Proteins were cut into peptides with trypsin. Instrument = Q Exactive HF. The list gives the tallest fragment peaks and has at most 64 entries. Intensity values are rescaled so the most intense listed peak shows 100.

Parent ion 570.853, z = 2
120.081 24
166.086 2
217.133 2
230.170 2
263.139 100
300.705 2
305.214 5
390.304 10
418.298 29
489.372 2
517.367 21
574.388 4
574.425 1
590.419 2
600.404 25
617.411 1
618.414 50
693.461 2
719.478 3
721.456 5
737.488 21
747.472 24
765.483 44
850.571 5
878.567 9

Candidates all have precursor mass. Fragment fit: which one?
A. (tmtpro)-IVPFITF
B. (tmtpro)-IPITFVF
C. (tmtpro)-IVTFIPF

C, that is, (tmtpro)-IVTFIPF. A count of matched b and y ions gives 3 for A, 2 for B and 7 for C.

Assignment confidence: 0.99
Annotated peaks:
imm. F: 120.081
y1: 166.086
y2: 263.139
intact tag: 305.214
a1: 390.304
b1: 418.298
a2: 489.372
b2: 517.367
a3: 590.419
b3-H2O: 600.404
b3: 618.414
a4: 737.488
b4-H2O: 747.472
b4: 765.483
a5: 850.571
b5: 878.567